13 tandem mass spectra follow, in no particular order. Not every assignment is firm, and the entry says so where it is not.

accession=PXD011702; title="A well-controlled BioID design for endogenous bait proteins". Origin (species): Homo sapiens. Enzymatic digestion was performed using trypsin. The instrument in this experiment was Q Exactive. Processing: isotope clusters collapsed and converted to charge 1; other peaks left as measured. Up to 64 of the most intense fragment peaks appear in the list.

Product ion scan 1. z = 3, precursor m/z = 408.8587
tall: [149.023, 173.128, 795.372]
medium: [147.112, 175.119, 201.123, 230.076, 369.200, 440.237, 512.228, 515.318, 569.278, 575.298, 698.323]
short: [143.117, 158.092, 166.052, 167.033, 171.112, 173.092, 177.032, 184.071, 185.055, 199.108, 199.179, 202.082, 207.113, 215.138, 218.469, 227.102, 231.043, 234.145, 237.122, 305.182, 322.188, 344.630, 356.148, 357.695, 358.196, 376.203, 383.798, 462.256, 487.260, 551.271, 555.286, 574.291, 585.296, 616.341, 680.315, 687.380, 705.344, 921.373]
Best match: TVNDPEEAGHR [0.99]
Modifications: none; Elemental formula: C49H77N17O20; Monoisotopic mass: 1223.5531 Da; Measured neutral mass: 1223.554 Da
Interpreted peaks: 175.119 is y1, 369.200 is y3, 440.237 is y4, 569.278 is y5, 698.323 is y6, 795.372 is y7, 201.123 is b2, 158.092 is y1-NH3, 551.271 is y5-H2O, 680.315 is y6-H2O, 173.128 is a2, 199.108 is int(PE-CO), 202.082 is int(ND-CO), 227.102 is int(PE), 230.076 is int(ND)

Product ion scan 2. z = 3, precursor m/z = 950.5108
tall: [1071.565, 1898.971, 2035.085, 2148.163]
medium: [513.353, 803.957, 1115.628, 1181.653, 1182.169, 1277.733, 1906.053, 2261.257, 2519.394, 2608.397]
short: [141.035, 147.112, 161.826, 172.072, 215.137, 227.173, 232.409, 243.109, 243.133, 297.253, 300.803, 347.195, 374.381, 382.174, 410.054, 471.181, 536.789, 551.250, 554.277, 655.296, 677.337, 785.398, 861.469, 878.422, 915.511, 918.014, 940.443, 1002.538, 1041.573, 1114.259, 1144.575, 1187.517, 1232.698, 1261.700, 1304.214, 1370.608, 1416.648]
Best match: GNASGTTLLEALDCILPPTRPTDKPLR [0.90]
Modifications: none; Elemental formula: C123H209N35O40S; Monoisotopic mass: 2848.5117 Da; Measured neutral mass: 2848.511 Da
Interpreted peaks: 513.353 is y4, 1277.733 is y11, 803.957 is y14^2+, 861.469 is y15^2+, 918.014 is y16^2+, 1906.053 is y17, 2035.085 is y18, 2148.163 is y19, 2261.257 is y20, 1181.653 is y21^2+, 1304.214 is y24^2+, 172.072 is b2, 243.109 is b3, 471.181 is b6-NH3, 215.137 is int(TL), 227.173 is int(LL), 243.133 is int(LE)

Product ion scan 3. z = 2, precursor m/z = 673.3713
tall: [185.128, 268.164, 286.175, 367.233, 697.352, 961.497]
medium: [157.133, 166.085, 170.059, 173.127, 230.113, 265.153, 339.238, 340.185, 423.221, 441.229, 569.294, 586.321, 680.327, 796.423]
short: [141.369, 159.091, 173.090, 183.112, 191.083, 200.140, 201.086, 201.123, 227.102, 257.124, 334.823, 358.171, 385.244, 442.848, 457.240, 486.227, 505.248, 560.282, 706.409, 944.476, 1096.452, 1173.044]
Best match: ALTVPELTQQVF [0.85]
Modifications: none; Elemental formula: C62H100N14O19; Monoisotopic mass: 1344.7289 Da; Measured neutral mass: 1344.728 Da
Interpreted peaks: 166.085 is y1, 265.153 is y2, 961.497 is y8, 185.128 is b2, 286.175 is b3, 385.244 is b4, 944.476 is y8-NH3, 268.164 is b3-H2O, 367.233 is b4-H2O, 706.409 is b7-H2O, 157.133 is a2, 173.127 is int(TV-CO), 183.112 is int(TV-H2O), 201.123 is int(TV), 227.102 is int(PE), 230.113 is int(TQ), 257.124 is int(QQ), 340.185 is int(PEL), 358.171 is int(TQQ), 441.229 is int(PELT), 457.240 is int(TQQV), 569.294 is int(PELTQ), 697.352 is int(PELTQQ)

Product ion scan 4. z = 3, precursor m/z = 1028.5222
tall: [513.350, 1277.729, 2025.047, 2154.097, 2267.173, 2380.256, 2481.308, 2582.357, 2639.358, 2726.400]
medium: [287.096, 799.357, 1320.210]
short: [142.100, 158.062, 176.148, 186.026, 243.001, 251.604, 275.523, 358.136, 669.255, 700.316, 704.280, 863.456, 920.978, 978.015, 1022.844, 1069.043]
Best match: DGNASGTTLLEALDC[Cysteinyl]ILPPTRPTDKPLR [0.40]
Measured neutral mass: 3082.545 Da
Interpreted peaks: 513.350 is y4, 1277.729 is y11, 863.456 is y14^2+, 920.978 is y15^2+, 2025.047 is y17, 2154.097 is y18, 2267.173 is y19, 2380.256 is y20, 2481.308 is y21, 2582.357 is y22, 2639.358 is y23, 1320.210 is y23^2+, 2726.400 is y24, 287.096 is b3, 358.136 is b4, 704.280 is b8, 1069.043 is y18-NH3^2+, 799.357 is b9-H2O, 1022.844 is p-NH3^3+

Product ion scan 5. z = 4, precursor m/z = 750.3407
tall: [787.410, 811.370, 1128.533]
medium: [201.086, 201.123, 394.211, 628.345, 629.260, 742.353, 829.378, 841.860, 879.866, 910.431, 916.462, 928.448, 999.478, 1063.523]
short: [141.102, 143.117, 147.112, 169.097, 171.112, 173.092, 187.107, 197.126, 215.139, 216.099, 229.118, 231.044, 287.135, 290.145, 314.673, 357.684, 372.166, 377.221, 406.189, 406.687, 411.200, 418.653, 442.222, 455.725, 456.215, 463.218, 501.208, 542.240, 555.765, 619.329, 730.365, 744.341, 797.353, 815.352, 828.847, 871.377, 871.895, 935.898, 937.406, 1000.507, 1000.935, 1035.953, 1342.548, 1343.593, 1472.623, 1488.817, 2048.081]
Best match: AYHEQLSVAEITNAC[Glutathione]FEPANQMVK [0.85]
Modifications: glutathionylation on C15; Elemental formula: C127H196N34O44S3; Monoisotopic mass: 2997.3307 Da; Measured neutral mass: 2997.334 Da
Interpreted peaks: 147.112 is y1, 377.221 is y3, 619.329 is y5, 787.410 is y7, 394.211 is y7^2+, 916.462 is y8, 1063.523 is y9, 828.847 is y12^2+, 935.898 is y14^2+, 1035.953 is y16^2+, 372.166 is b3, 501.208 is b4, 629.260 is b5, 742.353 is b6, 829.378 is b7, 928.448 is b8, 999.478 is b9, 1128.533 is b10, 811.370 is b7-H2O, 406.189 is b7-H2O^2+, 406.687 is b7-NH3^2+, 910.431 is b8-H2O, 455.725 is b8-H2O^2+, 456.215 is b8-NH3^2+, 555.765 is b10-H2O^2+, 141.102 is int(PA-CO), 143.117 is int(VA-CO), 169.097 is int(PA), 171.112 is int(VA), 173.092 is int(AE-CO), 187.107 is int(SV), 197.126 is int(IT-H2O), 201.086 is int(AE), 201.123 is int(LS), 215.139 is int(IT), 216.099 is int(TN), 287.135 is int(TNA), 411.200 is int(PANQ), 542.240 is int(PANQM)

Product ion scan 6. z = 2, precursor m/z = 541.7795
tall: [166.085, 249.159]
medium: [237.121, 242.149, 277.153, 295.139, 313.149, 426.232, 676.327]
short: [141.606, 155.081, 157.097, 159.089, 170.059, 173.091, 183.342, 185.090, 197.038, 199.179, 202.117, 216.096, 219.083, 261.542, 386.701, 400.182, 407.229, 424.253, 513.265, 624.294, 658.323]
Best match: LYSPSQIGAF [0.60]
Measured neutral mass: 1081.544 Da
Interpreted peaks: 166.085 is y1, 237.121 is y2, 407.229 is y4, 277.153 is b2, 676.327 is b6, 249.159 is a2, 157.097 is int(SP-CO), 185.090 is int(SP), 216.096 is int(SQ), 242.149 is int(QI), 295.139 is int(PSQ-H2O), 313.149 is int(PSQ), 400.182 is int(SPSQ), 426.232 is int(PSQI)

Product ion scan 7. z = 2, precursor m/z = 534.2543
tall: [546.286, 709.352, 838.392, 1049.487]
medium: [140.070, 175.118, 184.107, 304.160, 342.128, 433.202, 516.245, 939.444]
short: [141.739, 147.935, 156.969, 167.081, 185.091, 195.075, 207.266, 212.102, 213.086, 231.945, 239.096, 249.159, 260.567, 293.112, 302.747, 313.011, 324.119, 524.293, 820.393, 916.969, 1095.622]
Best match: QTEYLEER [0.99]
Modifications: none; Elemental formula: C45H70N12O18; Monoisotopic mass: 1066.4931 Da; Measured neutral mass: 1066.494 Da
Interpreted peaks: 175.118 is y1, 304.160 is y2, 433.202 is y3, 546.286 is y4, 709.352 is y5, 838.392 is y6, 939.444 is y7, 212.102 is b2-H2O, 213.086 is b2-NH3, 342.128 is b3-NH3, 293.112 is int(EY)

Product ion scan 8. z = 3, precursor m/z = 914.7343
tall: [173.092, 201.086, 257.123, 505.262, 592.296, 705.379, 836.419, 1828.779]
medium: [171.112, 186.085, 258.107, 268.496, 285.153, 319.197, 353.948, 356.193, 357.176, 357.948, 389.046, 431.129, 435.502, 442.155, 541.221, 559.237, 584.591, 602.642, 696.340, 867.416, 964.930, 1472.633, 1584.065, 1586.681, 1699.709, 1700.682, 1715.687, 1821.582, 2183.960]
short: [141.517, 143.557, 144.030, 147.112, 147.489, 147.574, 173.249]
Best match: AEGSDVANAVLDGADC[Glutathione]IMLSGETAK [0.85]
Modifications: glutathionylation on C16; Elemental formula: C109H180N30O46S3; Monoisotopic mass: 2741.1830 Da; Measured neutral mass: 2741.181 Da
Interpreted peaks: 147.112 is y1, 319.197 is y3, 505.262 is y5, 592.296 is y6, 705.379 is y7, 836.419 is y8, 1715.687 is y14, 1828.779 is y15, 2183.960 is y19, 201.086 is b2, 258.107 is b3, 559.237 is b6, 442.155 is b5-H2O, 541.221 is b6-H2O, 173.092 is a2, 171.112 is int(VA), 186.085 is int(AN), 257.123 is int(ANA), 285.153 is int(VAN), 356.193 is int(VANA), 357.176 is int(LDGA)

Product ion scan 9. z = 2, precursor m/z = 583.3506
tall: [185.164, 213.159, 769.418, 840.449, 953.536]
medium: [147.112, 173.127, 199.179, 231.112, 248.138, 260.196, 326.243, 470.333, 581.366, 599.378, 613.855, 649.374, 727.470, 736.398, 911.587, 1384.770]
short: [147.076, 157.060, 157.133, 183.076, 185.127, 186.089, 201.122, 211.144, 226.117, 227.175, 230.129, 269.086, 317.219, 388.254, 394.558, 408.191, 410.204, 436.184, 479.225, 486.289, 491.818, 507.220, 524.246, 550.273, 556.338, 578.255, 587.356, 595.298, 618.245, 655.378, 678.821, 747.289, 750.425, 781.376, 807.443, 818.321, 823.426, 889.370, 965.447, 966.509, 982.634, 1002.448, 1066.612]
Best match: VLIANN[Ammonia-loss]GIAAVK [0.50]; else VLIAN[Ammonia-loss]NGIAAVK [0.25]
Measured neutral mass: 1164.687 Da
Interpreted peaks under the best match: 147.112 is y1, 317.219 is y3, 388.254 is y4, 655.378 is y7, 769.418 is y8, 840.449 is y9, 953.536 is y10, 1066.612 is y11, 213.159 is b2, 326.243 is b3, 823.426 is y9-NH3, 185.164 is a2, 157.133 is int(IA-CO), 185.127 is int(IA), 199.179 is int(LI-CO), 227.175 is int(LI), 269.086 is int(NN[Ammonia-loss]G)

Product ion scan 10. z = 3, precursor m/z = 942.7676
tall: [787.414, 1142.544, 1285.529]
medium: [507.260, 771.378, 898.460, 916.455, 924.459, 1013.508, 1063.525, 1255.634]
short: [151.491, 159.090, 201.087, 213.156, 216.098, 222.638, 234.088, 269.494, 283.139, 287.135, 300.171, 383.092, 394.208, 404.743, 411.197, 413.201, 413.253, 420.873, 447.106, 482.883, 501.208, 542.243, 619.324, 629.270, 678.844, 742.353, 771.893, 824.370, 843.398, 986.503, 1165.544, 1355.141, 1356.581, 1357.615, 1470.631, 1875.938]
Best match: AYHEQLTVAEITNAC[Cysteinyl]FEPANQMVK [0.90]
Modifications: cysteinylation on C15; Elemental formula: C121H188N32O40S3; Monoisotopic mass: 2825.2823 Da; Measured neutral mass: 2825.281 Da
Interpreted peaks: 619.324 is y5, 787.414 is y7, 394.208 is y7^2+, 916.455 is y8, 1063.525 is y9, 1285.529 is y10, 1356.581 is y11, 1470.631 is y12, 501.208 is b4, 629.270 is b5, 742.353 is b6, 843.398 is b7, 1013.508 is b9, 507.260 is b9^2+, 1142.544 is b10, 1255.634 is b11, 678.844 is b12^2+, 771.378 is b14^2+, 898.460 is y8-H2O, 413.201 is b7-H2O^2+, 924.459 is b8-H2O, 201.087 is int(AE), 216.098 is int(TN), 283.139 is int(PAN), 287.135 is int(TNA), 411.197 is int(PANQ), 542.243 is int(PANQM)

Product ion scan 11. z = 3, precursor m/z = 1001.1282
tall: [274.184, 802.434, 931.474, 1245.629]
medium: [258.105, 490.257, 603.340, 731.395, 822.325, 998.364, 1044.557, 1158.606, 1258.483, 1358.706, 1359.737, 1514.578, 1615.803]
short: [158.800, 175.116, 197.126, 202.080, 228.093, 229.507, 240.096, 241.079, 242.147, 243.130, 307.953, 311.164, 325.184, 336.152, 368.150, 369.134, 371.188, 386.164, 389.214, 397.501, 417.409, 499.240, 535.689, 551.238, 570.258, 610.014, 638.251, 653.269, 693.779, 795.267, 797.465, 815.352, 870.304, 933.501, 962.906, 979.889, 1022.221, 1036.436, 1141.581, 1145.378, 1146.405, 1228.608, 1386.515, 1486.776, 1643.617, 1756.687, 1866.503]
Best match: YC[Glutathione]GQLQM[Oxidation]IQEQISNLEAQITDVR [0.85]
Modifications: glutathionylation on C2 and oxidation on M7; Elemental formula: C123H201N35O46S3; Monoisotopic mass: 3000.3627 Da; Measured neutral mass: 3000.363 Da
Interpreted peaks: 175.116 is y1, 274.184 is y2, 389.214 is y3, 490.257 is y4, 603.340 is y5, 731.395 is y6, 802.434 is y7, 931.474 is y8, 1044.557 is y9, 1158.606 is y10, 1245.629 is y11, 1358.706 is y12, 1486.776 is y13, 1615.803 is y14, 870.304 is b5, 998.364 is b6, 1145.378 is b7, 1258.483 is b8, 1386.515 is b9, 1643.617 is b11, 1756.687 is b12, 1141.581 is y10-NH3, 1228.608 is y11-NH3, 202.080 is int(SN), 240.096 is int(QE-H2O), 242.147 is int(QL), 243.130 is int(LE), 258.105 is int(QE), 368.150 is int(QEQ-H2O), 371.188 is int(IQE), 386.164 is int(QEQ)

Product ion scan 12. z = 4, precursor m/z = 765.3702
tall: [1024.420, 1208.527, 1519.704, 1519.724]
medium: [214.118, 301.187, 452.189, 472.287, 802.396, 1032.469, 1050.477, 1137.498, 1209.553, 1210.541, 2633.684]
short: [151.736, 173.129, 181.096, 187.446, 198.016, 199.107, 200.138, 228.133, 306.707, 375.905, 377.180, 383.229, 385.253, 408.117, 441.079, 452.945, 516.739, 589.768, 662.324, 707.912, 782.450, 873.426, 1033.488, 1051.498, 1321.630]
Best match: ADHQPLTEASYVNLPTIALC[Cysteinyl]NTDSPLR [0.40]
Measured neutral mass: 3057.452 Da
Interpreted peaks: 385.253 is y3, 472.287 is y4, 802.396 is y7, 1024.420 is y8, 1137.498 is y9, 1208.527 is y10, 1321.630 is y11, 1519.724 is y13, 452.189 is b4, 662.324 is b6, 1050.477 is b10, 228.133 is y4-NH3^2+, 1032.469 is b10-H2O, 516.739 is b10-H2O^2+, 181.096 is int(PT-H2O), 199.107 is int(PT), 214.118 is int(VN), 377.180 is int(YVN), 383.229 is int(PTIA)

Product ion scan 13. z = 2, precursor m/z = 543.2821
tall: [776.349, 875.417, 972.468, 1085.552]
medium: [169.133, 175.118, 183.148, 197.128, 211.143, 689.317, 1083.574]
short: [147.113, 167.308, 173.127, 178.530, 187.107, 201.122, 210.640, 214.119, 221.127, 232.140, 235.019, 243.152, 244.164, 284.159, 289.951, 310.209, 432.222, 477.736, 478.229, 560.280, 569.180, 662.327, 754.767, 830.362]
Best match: LPVSEQQER [0.99]
Modifications: none; Elemental formula: C45H76N14O17; Monoisotopic mass: 1084.5513 Da; Measured neutral mass: 1084.550 Da
Interpreted peaks: 175.118 is y1, 432.222 is y3, 560.280 is y4, 689.317 is y5, 776.349 is y6, 875.417 is y7, 972.468 is y8, 211.143 is b2, 310.209 is b3, 477.736 is y8-H2O^2+, 478.229 is y8-NH3^2+, 183.148 is a2, 1085.552 is p, 169.133 is int(PV-CO), 187.107 is int(VS), 197.128 is int(PV), 284.159 is int(PVS)